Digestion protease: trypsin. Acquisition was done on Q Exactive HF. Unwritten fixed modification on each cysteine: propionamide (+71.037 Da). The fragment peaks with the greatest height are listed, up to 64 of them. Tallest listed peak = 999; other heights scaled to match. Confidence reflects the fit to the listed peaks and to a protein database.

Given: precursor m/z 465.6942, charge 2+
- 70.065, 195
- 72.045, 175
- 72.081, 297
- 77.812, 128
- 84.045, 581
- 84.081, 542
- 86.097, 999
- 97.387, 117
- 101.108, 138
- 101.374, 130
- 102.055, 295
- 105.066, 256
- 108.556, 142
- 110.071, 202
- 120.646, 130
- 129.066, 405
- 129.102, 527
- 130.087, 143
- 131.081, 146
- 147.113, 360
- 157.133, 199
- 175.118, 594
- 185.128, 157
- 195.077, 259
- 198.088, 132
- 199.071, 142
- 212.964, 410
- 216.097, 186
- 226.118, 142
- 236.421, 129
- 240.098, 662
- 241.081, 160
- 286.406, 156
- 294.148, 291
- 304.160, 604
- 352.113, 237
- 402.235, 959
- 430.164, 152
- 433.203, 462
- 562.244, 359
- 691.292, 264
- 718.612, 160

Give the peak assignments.
a1 = 84.045, immonium E = 102.055, y1 = 175.118, b2 = 240.098, y2 = 304.160, b3-NH3 = 352.113, y3 = 433.203, y4 = 562.244, y5 = 691.292

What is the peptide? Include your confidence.
1. (pyro)-QQEEEER (near certain)